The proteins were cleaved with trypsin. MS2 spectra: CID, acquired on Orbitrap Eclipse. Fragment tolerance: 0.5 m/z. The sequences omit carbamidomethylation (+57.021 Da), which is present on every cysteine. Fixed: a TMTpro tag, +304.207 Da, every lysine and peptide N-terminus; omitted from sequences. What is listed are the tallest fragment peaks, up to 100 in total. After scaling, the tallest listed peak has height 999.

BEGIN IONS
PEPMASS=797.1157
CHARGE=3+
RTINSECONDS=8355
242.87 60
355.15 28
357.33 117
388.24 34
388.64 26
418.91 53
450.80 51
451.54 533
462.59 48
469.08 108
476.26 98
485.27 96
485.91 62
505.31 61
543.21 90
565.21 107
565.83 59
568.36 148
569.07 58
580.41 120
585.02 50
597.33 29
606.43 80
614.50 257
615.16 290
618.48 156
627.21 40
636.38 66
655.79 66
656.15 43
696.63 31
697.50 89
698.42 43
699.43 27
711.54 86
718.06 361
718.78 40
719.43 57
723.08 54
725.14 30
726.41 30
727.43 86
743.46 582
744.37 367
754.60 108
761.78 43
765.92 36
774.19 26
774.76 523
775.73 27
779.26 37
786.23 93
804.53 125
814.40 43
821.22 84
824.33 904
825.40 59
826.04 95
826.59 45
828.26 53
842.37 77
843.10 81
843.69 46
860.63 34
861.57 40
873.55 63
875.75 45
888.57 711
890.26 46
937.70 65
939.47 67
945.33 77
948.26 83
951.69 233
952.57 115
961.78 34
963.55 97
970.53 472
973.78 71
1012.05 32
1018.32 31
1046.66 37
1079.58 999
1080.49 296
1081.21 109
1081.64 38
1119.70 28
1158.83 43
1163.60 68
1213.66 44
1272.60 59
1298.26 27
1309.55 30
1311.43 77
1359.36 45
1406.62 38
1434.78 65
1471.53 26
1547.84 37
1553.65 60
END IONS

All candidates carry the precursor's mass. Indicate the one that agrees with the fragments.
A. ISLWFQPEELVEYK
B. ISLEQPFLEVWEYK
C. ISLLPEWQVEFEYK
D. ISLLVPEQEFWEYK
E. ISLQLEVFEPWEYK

Selected: A, ISLWFQPEELVEYK. The b and y ion matches total 15 for A, 7 for B, 7 for C, 5 for D and 6 for E.

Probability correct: 99%
Assignments: 451.54: y_1; 505.31: b_2; 543.21: y_6^2+; 614.50: y_2; 618.48: b_3; 656.15: y_8^2+; 718.06: b_9^2+; 726.41: y_3-17; 743.46: y_3; 744.37: y_3 13C; 774.76: b_10^2+; 804.53: b_4; 824.33: b_11^2+; 888.57: b_12^2+; 937.70: y_5-18; 951.69: b_5; 952.57: b_5 13C; 1079.58: b_6; 1080.49: b_6 13C; 1213.66: y_7; 1434.78: b_9; 1547.84: b_10